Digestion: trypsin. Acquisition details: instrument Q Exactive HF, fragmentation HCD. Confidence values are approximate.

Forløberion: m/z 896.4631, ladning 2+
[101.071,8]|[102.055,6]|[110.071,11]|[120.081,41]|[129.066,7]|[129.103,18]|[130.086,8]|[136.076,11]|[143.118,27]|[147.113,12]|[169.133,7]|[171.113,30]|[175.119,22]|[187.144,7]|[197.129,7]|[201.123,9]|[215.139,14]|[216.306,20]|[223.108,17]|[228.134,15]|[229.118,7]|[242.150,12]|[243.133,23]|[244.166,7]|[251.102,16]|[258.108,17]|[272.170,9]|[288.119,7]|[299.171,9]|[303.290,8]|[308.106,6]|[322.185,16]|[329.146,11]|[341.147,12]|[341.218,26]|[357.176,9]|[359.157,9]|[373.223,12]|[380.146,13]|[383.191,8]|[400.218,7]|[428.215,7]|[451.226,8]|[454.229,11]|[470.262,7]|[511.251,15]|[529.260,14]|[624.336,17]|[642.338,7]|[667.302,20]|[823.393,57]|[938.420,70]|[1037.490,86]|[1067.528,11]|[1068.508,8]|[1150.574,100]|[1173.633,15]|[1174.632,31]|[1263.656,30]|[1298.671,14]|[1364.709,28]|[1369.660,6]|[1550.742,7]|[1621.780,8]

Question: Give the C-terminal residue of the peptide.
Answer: It is arginine (R).

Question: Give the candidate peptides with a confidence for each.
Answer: AVAGETILVDGVSEEFR
Assignment confidence: 99%

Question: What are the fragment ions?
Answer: internal AG-28 101.07, Imm-E 102.06, Imm-F 120.08, internal AG 129.07, a2 143.12, b2 171.11, y1 175.12, internal TI-28 187.14, internal TI-18 197.13, internal TI 215.14, internal VAG 228.13, b3 242.15, internal AGE 258.11, internal GET 288.12, b4 299.17, y2 322.19, internal VAGE 357.18, internal AGET 359.16, a5 400.22, b5 428.22, y3 451.23, b6-18 511.25, b6 529.26, b7-18 624.34, b7 642.34, y5 667.30, y7 823.39, y8 938.42, y9 1037.49, y10 1150.57, y11 1263.66, y12 1364.71

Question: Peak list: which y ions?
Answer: y1, y2, y3, y5, y7, y8, y9, y10, y11 and y12.

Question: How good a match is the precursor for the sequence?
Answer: That is an error of +3.7 ppm, since the calculated m/z is 896.4598.

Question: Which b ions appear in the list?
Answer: b2, b3, b4, b5, b6 and b7.

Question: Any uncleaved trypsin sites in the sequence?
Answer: Zero missed sites.